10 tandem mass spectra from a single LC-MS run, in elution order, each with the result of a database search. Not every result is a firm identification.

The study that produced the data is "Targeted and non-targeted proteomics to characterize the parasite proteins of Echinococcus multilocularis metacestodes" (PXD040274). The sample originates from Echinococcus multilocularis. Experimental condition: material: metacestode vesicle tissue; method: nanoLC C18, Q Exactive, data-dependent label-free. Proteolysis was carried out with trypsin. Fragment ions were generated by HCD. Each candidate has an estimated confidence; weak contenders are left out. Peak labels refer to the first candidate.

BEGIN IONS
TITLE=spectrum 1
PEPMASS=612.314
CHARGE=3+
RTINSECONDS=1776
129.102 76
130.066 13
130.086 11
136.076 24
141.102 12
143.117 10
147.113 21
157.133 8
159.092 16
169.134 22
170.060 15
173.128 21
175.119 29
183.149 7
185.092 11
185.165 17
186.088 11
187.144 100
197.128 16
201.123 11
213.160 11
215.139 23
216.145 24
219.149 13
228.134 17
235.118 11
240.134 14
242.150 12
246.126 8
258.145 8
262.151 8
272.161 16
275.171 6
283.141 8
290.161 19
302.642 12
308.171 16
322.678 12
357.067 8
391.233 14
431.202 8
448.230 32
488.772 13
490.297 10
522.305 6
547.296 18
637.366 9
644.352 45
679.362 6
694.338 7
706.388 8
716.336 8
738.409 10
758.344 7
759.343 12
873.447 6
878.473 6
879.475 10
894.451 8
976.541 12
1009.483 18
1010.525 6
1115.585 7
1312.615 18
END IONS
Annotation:
175.12 y1
490.30 y4
637.37 y5
738.41 y6
1312.62 y11
215.14 b2
272.16 b3
522.31 b5
716.34 y12-18(2+)
197.13 b2-18
187.14 a2
308.17 GIH internal
Suggested sequence: TIGIHPTC[Carbamidomethyl]SETFTTLR as its M+1 isotope - 0.90
Modified residues: carbamidomethylation on C8; Chemical formula: C79H128N22O26S; Protein's organism: Echinococcus multilocularis

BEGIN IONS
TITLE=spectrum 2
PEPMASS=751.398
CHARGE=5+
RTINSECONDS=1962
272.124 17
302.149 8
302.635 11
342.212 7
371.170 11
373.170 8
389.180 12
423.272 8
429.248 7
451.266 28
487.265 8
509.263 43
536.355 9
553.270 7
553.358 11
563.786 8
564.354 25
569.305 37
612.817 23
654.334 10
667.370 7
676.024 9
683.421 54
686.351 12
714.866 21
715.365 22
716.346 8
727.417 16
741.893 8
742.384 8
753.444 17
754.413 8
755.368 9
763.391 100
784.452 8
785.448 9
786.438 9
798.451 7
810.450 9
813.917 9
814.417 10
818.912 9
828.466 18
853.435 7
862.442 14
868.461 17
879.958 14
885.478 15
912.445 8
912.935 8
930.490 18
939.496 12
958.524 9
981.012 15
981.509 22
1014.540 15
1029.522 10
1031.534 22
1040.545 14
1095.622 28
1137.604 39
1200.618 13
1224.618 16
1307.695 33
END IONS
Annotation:
553.36 y4
753.44 y6
868.46 y7
939.50 y8
1137.60 y10
569.31 y10(2+)
1224.62 y11
612.82 y11(2+)
686.35 y12(2+)
714.87 y13(2+)
763.39 y14(2+)
509.26 y14(3+)
813.92 y15(2+)
862.44 y16(2+)
885.48 y24(3+)
451.27 b4
564.35 b5
727.42 b6
828.47 b7
1040.55 b9
1014.54 b18(2+)
1307.70 b24(2+)
853.44 y16-18(2+)
810.45 b7-18
814.42 b14-18(2+)
423.27 a4
536.36 a5
302.15 PGF internal
389.18 PGFS internal
715.37 y13(2+) iso1
Suggested sequence: SLIHLYTPDGEKYKPTIAPTPGFSPTADAEHLKR as its M+2 isotope - 0.99
Modified residues: none; Chemical formula: C171H264N44O51; Protein's organism: Echinococcus multilocularis

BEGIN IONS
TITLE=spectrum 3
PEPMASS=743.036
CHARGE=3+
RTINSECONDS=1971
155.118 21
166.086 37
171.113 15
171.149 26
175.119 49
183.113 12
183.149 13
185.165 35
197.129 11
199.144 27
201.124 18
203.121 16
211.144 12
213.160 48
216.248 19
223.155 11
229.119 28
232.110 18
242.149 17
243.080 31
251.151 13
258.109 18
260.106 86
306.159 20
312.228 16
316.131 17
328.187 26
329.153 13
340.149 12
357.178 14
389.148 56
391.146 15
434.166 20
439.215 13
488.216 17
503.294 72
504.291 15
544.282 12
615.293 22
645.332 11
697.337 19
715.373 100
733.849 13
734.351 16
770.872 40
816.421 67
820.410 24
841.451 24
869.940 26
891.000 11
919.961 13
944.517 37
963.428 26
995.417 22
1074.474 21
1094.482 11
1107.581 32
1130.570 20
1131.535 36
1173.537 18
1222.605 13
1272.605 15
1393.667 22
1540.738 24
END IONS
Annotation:
175.12 y1
503.29 y5
715.37 y7
816.42 y8
944.52 y9
1107.58 y10
1222.61 y11
1393.67 y13
697.34 y13(2+)
1540.74 y14
770.87 y14(2+)
820.41 y15(2+)
869.94 y16(2+)
260.11 b2
389.15 b3
488.22 b4
243.08 b2-17
232.11 a2
171.11 GI internal
171.15 VV-28 internal
199.14 VV internal
201.12 EV-28 internal
229.12 EV internal
258.11 QE internal
328.19 EVV internal
357.18 QEV internal
434.17 FGND internal
Suggested sequence: MQEVVVFGNDYKTPDGTGIR as its M+1 isotope - 0.99
Modified residues: none; Chemical formula: C97H152N26O32S; Protein's organism: Echinococcus multilocularis

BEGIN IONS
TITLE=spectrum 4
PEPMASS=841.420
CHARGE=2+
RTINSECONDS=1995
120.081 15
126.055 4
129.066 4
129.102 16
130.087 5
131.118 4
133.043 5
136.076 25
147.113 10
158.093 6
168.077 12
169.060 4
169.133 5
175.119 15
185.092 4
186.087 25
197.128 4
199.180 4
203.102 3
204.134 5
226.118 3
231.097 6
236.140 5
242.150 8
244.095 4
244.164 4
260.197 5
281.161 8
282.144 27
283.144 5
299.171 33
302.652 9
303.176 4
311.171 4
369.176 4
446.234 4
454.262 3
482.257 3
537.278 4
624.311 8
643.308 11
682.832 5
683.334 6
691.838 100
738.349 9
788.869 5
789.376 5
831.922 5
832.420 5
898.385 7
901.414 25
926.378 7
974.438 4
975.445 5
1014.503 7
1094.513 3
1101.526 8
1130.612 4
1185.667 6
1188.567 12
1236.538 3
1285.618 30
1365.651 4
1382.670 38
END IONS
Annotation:
175.12 y1
303.18 y3
537.28 y5
624.31 y6
738.35 y7
901.41 y8
1014.50 y9
1101.53 y10
1188.57 y11
1285.62 y12
643.31 y12(2+)
1382.67 y13
691.84 y13(2+)
186.09 b2
299.17 b3
1365.65 y13-17
682.83 y13-18(2+)
683.33 y13-17(2+)
168.08 b2-18
169.06 b2-17
281.16 b3-18
282.14 b3-17
158.09 a2
831.92 precursor-18(2+)
129.07 GA internal
185.09 PS internal
369.18 PPSS internal
482.26 PPSSI internal
120.08 F immonium
136.08 Y immonium
832.42 precursor-18(2+) iso1
Suggested sequence: QGLPPSSIYNSFSGAR as its M+1 isotope - 0.99
Modified residues: none; Chemical formula: C74H113N21O24; Protein's organism: Echinococcus multilocularis

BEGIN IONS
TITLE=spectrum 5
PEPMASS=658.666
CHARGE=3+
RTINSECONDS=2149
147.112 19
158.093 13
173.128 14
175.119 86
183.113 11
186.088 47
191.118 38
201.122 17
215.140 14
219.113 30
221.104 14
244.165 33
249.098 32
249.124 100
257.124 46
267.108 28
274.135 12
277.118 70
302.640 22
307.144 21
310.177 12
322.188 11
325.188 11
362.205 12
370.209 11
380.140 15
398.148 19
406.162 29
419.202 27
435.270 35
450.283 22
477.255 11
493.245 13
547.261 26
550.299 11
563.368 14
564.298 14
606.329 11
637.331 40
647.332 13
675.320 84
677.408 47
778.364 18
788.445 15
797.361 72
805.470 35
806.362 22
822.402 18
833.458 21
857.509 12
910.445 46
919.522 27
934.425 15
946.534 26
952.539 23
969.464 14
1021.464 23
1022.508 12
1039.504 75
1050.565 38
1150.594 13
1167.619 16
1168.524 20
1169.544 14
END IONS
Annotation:
175.12 y1
450.28 y3
563.37 y4
677.41 y5
805.47 y6
952.54 y7
1167.62 y9
419.20 b3
547.26 b4
274.14 b4(2+)
675.32 b5
806.36 b6
934.43 b7
1021.46 b8
1168.52 b9
158.09 y1-17
788.45 y6-17
1150.59 y9-17
778.36 a6
Suggested sequence: RFDQQMQSFQNLFKR as its M+1 isotope - 0.99
Modified residues: none; Chemical formula: C87H133N27O24S; Protein's organism: Echinococcus multilocularis

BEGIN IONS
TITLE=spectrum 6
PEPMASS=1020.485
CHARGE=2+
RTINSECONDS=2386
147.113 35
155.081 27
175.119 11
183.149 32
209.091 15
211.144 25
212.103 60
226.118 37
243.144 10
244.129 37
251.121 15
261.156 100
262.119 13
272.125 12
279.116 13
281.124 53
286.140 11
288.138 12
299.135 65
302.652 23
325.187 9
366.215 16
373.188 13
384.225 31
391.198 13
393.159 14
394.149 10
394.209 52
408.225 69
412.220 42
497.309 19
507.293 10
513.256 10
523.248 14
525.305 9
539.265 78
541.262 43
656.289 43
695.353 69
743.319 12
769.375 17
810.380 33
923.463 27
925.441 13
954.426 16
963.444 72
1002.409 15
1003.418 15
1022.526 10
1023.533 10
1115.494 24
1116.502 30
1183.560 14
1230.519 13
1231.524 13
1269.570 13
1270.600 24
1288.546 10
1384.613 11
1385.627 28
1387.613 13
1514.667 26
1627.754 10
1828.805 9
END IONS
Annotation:
147.11 y1
261.16 y2
408.23 y3
539.27 y4
695.35 y6
810.38 y7
923.46 y8
1022.53 y9
1384.61 y12
211.14 b2
325.19 b4
412.22 b5
525.31 b6
769.38 b8
1115.49 b11
243.14 y2-18
244.13 y2-17
391.20 y3-17
954.43 y18-17(2+)
394.21 b5-18
507.29 b6-18
183.15 a2
384.23 a5
497.31 a6
155.08 PG internal
212.10 PGG internal
251.12 MF-28 internal
262.12 FN internal
272.13 DGV internal
279.12 MF internal
286.14 LDG internal
288.14 GVM internal
299.14 PGGS internal
373.19 C[Carbamidomethyl]VL internal
393.16 MFN internal
541.26 PGGSIE internal
1023.53 y9 iso1
1116.50 b11 iso1
1385.63 y12 iso1
Suggested sequence: IPGGSIEDSC[Carbamidomethyl]VLDGVMFNK as its M+2 isotope - 0.99
Modified residues: carbamidomethylation on C10; Chemical formula: C87H140N22O30S2; Protein's organism: Echinococcus multilocularis

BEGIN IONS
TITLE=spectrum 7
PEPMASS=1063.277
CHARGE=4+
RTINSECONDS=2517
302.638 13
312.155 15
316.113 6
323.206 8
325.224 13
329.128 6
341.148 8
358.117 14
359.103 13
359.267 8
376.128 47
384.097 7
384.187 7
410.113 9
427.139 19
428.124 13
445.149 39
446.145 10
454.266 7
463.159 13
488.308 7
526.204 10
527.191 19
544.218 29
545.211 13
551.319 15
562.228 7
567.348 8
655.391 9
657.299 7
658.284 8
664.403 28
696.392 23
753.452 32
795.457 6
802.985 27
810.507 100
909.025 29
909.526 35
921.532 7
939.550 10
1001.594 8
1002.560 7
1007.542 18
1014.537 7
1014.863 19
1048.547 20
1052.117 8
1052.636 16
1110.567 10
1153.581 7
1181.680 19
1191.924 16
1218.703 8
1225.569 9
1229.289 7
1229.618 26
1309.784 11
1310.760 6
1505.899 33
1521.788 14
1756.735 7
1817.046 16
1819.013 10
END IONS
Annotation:
359.27 y3
488.31 y4
810.51 y7
939.55 y8
1052.64 y9
1181.68 y10
1309.78 y11
655.39 y11(2+)
1505.90 y13
753.45 y13(2+)
802.99 y14(2+)
1817.05 y16
909.03 y16(2+)
1014.54 y26(3+)
1229.29 y32(3+)
376.13 b3
463.16 b4
562.23 b5
921.53 y8-18
358.12 b3-18
359.10 b3-17
445.15 b4-18
544.22 b5-18
657.30 b6-18
658.28 b6-17
312.16 PDV internal
316.11 DEA internal
323.21 PPK internal
325.22 PVK internal
341.15 PQD internal
454.27 PVKE internal
551.32 PPKEV internal
567.35 PVKEL internal
664.40 PPKEVI internal
696.39 PVKELE internal
909.53 y16(2+) iso1
1014.86 y26(3+) iso1
1229.62 y32(3+) iso1
Suggested sequence: C[Carbamidomethyl]NTSVLDEADTPQDHEFWTALPDVPVKELEPPKEVIK as its M+3 isotope - 0.65 or C[Carbamidomethyl]NTSVLDEADTPQ[Deamidated]DHEFWTALPDVPVKELEPPKEVIK as its M+2 isotope - 0.25

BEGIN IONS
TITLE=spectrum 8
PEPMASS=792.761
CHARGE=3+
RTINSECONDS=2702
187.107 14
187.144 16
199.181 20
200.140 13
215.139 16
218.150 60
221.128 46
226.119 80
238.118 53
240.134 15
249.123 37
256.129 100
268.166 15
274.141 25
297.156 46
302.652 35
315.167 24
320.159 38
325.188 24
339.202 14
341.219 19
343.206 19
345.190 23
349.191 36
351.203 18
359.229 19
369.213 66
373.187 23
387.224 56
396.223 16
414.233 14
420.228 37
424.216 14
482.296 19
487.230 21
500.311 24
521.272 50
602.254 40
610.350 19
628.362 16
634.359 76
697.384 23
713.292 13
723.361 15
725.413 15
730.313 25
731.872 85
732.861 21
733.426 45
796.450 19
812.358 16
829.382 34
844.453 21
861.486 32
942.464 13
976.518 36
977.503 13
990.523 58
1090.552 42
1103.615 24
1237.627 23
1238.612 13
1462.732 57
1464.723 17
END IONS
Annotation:
218.15 y2
349.19 y3
420.23 y4
521.27 y5
634.36 y6
733.43 y7
861.49 y8
976.52 y9
1090.55 y10
1237.63 y11
1462.73 y14
731.87 y14(2+)
274.14 b3
387.22 b4
500.31 b5
628.36 b7
200.14 y2-18
844.45 y8-17
723.36 y14-17(2+)
256.13 b3-18
369.21 b4-18
482.30 b5-18
610.35 b7-18
697.38 b8-18
796.45 b9-18
359.23 a4
187.11 SV internal
187.14 TL-28 internal
215.14 TL internal
226.12 PGA internal
315.17 GASV internal
325.19 VPGA internal
341.22 QVL internal
373.19 PGAF internal
487.23 PGAFN internal
602.25 PGAFND internal
Suggested sequence: ATTLIGASVVPGAFNDQVLTAMAK as its M+1 isotope - 0.99
Modified residues: none; Chemical formula: C105H175N27O33S; Protein's organism: Echinococcus multilocularis

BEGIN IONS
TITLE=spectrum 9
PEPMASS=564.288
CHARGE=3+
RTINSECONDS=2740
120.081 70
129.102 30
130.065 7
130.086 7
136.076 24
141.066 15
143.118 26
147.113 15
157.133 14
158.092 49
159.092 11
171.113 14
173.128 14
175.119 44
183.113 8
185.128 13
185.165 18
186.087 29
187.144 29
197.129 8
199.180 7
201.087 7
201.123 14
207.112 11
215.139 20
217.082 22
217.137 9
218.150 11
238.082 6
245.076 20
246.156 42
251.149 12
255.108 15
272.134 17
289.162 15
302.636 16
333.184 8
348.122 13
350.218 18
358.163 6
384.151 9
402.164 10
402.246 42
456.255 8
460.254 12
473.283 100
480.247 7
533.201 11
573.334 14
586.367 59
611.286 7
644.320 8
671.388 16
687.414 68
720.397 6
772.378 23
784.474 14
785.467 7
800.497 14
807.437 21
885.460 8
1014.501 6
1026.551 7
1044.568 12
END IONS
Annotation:
175.12 y1
289.16 y2
402.25 y3
473.28 y4
586.37 y5
687.41 y6
800.50 y7
1044.57 y9
186.09 b2
402.16 b4
533.20 b5
272.13 y2-17
456.26 y4-17
1026.55 y9-18
255.11 b3-18
384.15 b4-18
158.09 a2
157.13 LA-28 internal
185.13 LA internal
187.14 LT-28 internal
197.13 LT-18 internal
215.14 LT internal
217.08 SE internal
245.08 DE internal
348.12 SEM internal
358.16 IDE internal
Suggested sequence: NASEMIDELTLALNR as its M+1 isotope - 0.99
Modified residues: none; Chemical formula: C70H120N20O26S; Protein's organism: Echinococcus multilocularis

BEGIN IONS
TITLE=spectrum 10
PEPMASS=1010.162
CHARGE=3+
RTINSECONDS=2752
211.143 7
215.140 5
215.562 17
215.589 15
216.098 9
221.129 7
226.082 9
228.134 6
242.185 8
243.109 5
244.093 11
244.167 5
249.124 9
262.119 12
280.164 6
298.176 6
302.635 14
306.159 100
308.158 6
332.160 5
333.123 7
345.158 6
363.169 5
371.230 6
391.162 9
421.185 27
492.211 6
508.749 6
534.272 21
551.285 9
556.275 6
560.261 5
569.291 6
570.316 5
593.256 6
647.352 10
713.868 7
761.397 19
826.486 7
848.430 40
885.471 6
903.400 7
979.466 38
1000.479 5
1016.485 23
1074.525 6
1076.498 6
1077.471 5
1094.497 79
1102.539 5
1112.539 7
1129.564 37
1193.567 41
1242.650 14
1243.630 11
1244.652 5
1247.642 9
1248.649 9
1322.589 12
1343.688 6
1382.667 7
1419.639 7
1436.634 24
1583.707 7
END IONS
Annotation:
306.16 y2
421.19 y3
534.27 y4
647.35 y5
761.40 y6
848.43 y7
979.47 y8
1094.50 y9
1193.57 y10
1322.59 y11
1436.63 y12
1583.71 y13
242.19 b2
371.23 b3
570.32 b5
1016.49 b9
508.75 b9(2+)
1129.56 b10
1242.65 b11
1343.69 b12
1076.50 y9-18
1077.47 y9-17
1419.64 y12-17
1112.54 b10-17
556.28 b10-18(2+)
713.87 b13-18(2+)
215.14 LT internal
216.10 NT internal
221.13 TF-28 internal
226.08 NE-18 internal
228.13 NL internal
243.11 QN internal
244.09 NE internal
249.12 TF internal
262.12 FN internal
333.12 TC[Carbamidomethyl]A internal
345.16 C[Carbamidomethyl]AI internal
363.17 TFN internal
391.16 FNE internal
492.21 TFNE internal
Suggested sequence: LKEAQNTC[Carbamidomethyl]AILTTFNEVDMSNLIDMR as its M+1 isotope - 0.99
Modified residues: carbamidomethylation on C8; Chemical formula: C127H211N35O44S3; Protein's organism: Echinococcus multilocularis